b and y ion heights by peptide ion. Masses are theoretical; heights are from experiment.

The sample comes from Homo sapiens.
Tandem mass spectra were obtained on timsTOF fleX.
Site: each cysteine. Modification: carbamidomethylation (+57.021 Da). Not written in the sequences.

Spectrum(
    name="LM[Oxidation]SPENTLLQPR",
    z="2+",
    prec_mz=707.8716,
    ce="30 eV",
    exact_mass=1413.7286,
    mz=np.array([348.16,400.23,513.31,727.45,841.49,902.43,1015.51,1067.58,1143.57,1154.62]),
    y=np.array([73,40,27,27,54,36,100,49,57,74]),
    annotation=["b3","y3","y4","y6","y7","b8","b9","y9","b10","y10"]
)

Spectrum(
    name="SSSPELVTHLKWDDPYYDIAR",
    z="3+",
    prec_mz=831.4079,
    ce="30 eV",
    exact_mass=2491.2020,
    mz=np.array([359.24,449.23,590.32,601.28,683.36,700.35,721.34,740.88,798.39,800.39,801.40,846.41,896.94,897.45,1012.47,1067.49,1067.53,1116.06,1127.50,1159.58,1313.58,1595.77]),
    y=np.array([16,69,79,43,23,54,25,44,45,43,43,62,100,53,28,47,25,38,57,36,15,35]),
    annotation=["y3","y7 2+","b11 2+","b6","b12 2+","b7","y11 2+","b13 2+","b14 2+","y6","b8","y13 2+","y14 2+","y7","y8","b18 2+","y17 2+","y18 2+","y9","y19 2+","y10","b14"]
)

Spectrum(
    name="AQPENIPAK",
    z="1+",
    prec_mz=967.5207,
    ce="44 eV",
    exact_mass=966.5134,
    mz=np.array([315.20,428.29,540.24,542.33,653.33,750.38,768.43,821.42]),
    y=np.array([94,100,32,56,95,51,47,31]),
    annotation=["y3","y4","b5","y5","b6","b7","y7","b8"]
)

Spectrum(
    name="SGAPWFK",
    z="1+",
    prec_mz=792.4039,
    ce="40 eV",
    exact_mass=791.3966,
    mz=np.array([313.15,480.26,499.23,577.31,646.30,648.35]),
    y=np.array([44,40,81,100,34,52]),
    annotation=["b4","y3","b5","y4","b6","y5"]
)

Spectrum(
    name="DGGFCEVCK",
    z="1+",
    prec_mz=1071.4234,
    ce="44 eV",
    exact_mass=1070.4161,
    mz=np.array([535.25,666.22,695.29,765.29,925.32,956.40]),
    y=np.array([53,57,100,53,49,58]),
    annotation=["y4","b6","y5","b7","b8","y8"]
)